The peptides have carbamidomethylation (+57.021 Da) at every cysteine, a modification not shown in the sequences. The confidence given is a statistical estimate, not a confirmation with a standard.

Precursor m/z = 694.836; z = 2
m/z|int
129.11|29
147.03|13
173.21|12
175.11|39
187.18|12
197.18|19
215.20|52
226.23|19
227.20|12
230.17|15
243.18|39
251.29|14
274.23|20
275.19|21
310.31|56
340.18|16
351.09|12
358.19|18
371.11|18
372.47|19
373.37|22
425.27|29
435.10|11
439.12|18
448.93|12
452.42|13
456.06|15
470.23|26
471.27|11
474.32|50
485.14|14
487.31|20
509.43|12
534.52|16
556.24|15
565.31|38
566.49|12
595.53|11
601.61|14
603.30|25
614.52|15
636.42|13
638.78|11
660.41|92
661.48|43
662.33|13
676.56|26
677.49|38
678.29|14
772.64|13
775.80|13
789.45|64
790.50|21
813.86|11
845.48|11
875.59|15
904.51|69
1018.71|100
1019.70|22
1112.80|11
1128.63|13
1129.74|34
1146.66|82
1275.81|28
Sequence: IEQNDEGETVVR
Certainty: 0.99
Molecular formula: C56H93N17O24
Share of listed intensity explained: 50%
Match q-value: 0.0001
Source protein: Coenzyme Q-binding protein COQ10 START domain-containing protein (DR_A0006, Q9RZE3)
Identified fragments: 175.11 is y1; 215.20 is a2; 243.18 is b2; 274.23 is y2; 371.11 is b3; 373.37 is y3; 474.32 is y4; 485.14 is b4; 603.30 is y5; 660.41 is y6; 661.48 is y6 isotope; 789.45 is y7; 790.50 is y7 isotope; 904.51 is y8; 1018.71 is y9; 1019.70 is y9 isotope; 1128.63 is y10-H2O; 1146.66 is y10; 1275.81 is y11

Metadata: The proteins had been digested by trypsin. Frag. method: HCD. Low-resolution MS/MS; allow 0.5 m/z on fragment masses.